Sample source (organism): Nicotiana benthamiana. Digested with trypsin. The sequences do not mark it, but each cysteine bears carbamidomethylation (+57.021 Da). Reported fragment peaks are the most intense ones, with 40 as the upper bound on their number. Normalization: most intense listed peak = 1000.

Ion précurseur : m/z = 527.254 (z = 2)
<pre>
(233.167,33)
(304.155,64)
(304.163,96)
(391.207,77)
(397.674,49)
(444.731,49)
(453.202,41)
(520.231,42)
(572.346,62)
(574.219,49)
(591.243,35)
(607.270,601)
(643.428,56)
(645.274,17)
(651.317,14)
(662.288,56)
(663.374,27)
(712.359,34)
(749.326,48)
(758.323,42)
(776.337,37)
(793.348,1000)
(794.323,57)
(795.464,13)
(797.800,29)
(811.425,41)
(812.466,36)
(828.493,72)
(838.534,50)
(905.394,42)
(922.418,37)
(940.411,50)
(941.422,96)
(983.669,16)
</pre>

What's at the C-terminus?
Arginine (R)

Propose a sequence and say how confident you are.
LFWSTDER (99%)

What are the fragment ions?
  233.167 a2
  304.163 y2
  520.231 y4
  607.270 y5
  793.348 y6
  922.418 y7-H2O
  940.411 y7

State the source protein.
phenylalanine--tRNA ligase (LOC104235697, A0A1U7X6T7, Nicotiana sylvestris), residues 46 to 53 (other genes whose proteins hold it: 2).

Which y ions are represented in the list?
y2, y4, y5, y6 and y7.

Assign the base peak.
Identity of m/z 793.348: y6 - the last 6 residues (WSTDER), charge 1+.

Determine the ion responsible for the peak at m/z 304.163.
At m/z 304.163 the ion is y2, which denotes the last 2 residues (ER), charge 1+.